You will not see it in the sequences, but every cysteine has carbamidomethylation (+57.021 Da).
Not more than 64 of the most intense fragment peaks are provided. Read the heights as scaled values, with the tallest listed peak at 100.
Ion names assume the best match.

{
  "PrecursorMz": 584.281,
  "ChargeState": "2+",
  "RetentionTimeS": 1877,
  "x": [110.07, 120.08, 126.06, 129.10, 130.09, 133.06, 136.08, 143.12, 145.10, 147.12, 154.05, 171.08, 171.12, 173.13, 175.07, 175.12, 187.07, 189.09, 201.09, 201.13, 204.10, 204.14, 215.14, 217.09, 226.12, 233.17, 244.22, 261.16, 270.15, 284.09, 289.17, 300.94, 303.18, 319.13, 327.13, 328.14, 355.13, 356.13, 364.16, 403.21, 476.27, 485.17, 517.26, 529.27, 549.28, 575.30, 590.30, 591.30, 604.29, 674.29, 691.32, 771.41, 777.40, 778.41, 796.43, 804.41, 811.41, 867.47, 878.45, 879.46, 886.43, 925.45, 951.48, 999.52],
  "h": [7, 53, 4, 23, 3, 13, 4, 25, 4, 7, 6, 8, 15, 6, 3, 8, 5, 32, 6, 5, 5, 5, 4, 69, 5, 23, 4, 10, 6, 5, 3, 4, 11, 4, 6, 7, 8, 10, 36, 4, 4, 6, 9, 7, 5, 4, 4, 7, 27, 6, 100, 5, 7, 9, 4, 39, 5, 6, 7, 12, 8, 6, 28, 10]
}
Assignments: 175.12 (y1); 289.17 (y2); 403.21 (y3); 517.26 (y4); 604.29 (y5); 691.32 (y6); 804.41 (y7); 951.48 (y8); 217.09 (b2); 364.16 (b3); 674.29 (y6-NH3); 189.09 (a2); 173.13 (LS-CO internal); 175.07 (SS internal); 201.13 (LS internal); 233.17 (FL-CO internal); 261.16 (FL internal); 120.08 (immonium F)
Rank 1: SEFLSSNNNR (prob. 99%)
Modified residues: none; Formula: C47H74N16O19; Backbone bonds with an ion: 8 of 9; Neutral mass: 1166.547 Da

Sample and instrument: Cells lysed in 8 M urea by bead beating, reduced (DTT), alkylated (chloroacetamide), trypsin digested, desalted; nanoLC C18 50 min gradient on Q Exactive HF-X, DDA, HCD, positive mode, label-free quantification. Conditions of this sample: material: bacterial cells; medium: meat simulation medium; time: exponential growth phase. Enzyme used for proteolysis: trypsin. Fragmentation was carried out by HCD, with Q Exactive HF-X as the instrument.